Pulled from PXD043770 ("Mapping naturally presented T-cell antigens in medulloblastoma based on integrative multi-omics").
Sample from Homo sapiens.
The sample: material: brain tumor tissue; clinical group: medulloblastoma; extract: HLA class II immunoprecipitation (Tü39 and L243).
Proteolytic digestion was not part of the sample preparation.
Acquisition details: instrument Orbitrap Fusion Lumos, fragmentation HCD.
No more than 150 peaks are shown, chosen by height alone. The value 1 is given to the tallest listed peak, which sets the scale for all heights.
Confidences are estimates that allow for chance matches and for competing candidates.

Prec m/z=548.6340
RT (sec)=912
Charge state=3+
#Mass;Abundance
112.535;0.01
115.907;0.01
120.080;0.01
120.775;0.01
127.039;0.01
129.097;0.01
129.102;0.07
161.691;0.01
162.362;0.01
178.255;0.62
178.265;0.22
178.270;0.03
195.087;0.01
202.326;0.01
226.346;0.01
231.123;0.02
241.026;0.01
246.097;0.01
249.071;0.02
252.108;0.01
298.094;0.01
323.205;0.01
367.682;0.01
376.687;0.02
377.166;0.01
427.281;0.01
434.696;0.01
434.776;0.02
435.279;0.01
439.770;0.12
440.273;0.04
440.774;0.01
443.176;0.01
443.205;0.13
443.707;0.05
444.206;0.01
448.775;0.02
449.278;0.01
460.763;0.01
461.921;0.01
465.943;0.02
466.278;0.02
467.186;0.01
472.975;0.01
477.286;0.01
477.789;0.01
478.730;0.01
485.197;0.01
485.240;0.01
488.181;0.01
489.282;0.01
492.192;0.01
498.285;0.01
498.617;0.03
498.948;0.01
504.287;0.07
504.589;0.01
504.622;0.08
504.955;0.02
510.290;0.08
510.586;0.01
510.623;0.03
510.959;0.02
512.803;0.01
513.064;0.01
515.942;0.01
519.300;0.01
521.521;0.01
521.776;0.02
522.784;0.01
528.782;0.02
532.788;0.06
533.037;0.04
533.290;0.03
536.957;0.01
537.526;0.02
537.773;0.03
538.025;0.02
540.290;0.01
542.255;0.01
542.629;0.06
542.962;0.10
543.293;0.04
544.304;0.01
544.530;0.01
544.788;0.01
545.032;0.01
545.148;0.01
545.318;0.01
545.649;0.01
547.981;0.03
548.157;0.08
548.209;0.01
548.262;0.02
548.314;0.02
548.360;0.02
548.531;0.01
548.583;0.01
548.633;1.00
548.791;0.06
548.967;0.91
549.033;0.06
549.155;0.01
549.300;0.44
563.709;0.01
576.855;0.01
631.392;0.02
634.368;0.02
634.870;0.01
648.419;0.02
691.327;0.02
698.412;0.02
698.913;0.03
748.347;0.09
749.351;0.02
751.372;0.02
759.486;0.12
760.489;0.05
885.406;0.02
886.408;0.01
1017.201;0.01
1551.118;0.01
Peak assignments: 249.07 y2, 377.17 y3, 492.19 y4, 691.33 y6, 748.35 y7, 885.41 y8, 443.21 y8^2, 631.39 b5, 759.49 b6, 448.78 b7^2, 477.29 b8^2, 512.80 b9^2, 576.86 b10^2, 634.37 b11^2, 698.41 b12^2, 434.70 y8-NH3^2, 439.77 b7-H2O^2, 504.29 b9-NH3^2, 542.63 precursor-H2O^3, 542.96 precursor-NH3^3, 548.63 precursor^3, 120.08 imm F, 440.27 b7-H2O^2 iso1, 440.77 b7-H2O^2 iso2, 443.71 y8^2 iso1, 444.21 y8^2 iso2, 449.28 b7^2 iso1, 477.79 b8^2 iso1, 543.29 precursor-NH3^3 iso1, 548.97 precursor^3 iso1, 549.30 precursor^3 iso2, 634.87 b11^2 iso1, 698.91 b12^2 iso1, 749.35 y7 iso1, 760.49 b6 iso1, 886.41 y8 iso1
Interpretation: FTRILKHGAKDKDD
Certainty: very strong
Precursor error: +0.6 ppm; Explained intensity: 62%; Bonds covered: 8 of 13; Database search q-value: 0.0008; Neutral mass: 1642.880 Da; Residues the ladder does not order: F1-L5